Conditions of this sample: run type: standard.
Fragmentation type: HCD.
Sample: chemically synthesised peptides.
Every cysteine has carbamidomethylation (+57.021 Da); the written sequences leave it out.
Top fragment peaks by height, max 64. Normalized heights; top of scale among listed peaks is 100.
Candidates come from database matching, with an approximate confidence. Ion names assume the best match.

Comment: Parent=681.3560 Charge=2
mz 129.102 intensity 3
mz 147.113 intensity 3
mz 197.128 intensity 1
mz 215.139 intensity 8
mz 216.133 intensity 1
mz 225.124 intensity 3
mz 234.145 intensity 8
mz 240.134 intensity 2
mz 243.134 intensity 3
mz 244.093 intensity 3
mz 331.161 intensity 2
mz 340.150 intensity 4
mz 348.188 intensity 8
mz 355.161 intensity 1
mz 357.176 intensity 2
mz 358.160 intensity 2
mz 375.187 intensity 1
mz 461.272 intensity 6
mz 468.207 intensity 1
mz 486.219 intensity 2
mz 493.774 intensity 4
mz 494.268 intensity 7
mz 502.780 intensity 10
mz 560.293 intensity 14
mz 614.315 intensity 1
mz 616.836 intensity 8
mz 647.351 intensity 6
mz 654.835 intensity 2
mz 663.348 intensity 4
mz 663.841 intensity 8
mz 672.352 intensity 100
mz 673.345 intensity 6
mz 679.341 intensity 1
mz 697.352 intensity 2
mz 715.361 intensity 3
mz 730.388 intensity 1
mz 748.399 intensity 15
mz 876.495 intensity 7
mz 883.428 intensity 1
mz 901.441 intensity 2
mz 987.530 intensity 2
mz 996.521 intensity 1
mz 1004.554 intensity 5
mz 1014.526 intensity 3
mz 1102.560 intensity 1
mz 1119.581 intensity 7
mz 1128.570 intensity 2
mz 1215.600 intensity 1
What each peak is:
y1-H2O: 129.102
y1: 147.113
a2: 215.139
y2-H2O: 216.133
b2-H2O: 225.124
y2: 234.145
b2: 243.134
int. DQ: 244.093
y3-NH3: 331.161
b3-H2O: 340.150
y3: 348.188
int. LDQ: 357.176
b3: 358.160
y4: 461.272
b4-H2O: 468.207
b4: 486.219
y8-H2O++: 493.774
y8-NH3++: 494.268
y8++: 502.780
y9++: 560.293
b5: 614.315
y10++: 616.836
y5: 647.351
p-H2O++: 672.352
b6-H2O: 697.352
b6: 715.361
y6-H2O: 730.388
y6: 748.399
y7: 876.495
b7-H2O: 883.428
b7: 901.441
y8-NH3: 987.530
b8-H2O: 996.521
y8: 1004.554
b8: 1014.526
y9-NH3: 1102.560
y9: 1119.581
b9: 1128.570
b10: 1215.600
Best candidate: ELDQKTWLNSK, probability 0.99
Modifications: none | Calculated mass: 1360.6987 Da | Mass error: -0.9 ppm | Cleavages seen: 10 of 10 | Order not shown by the fragments: none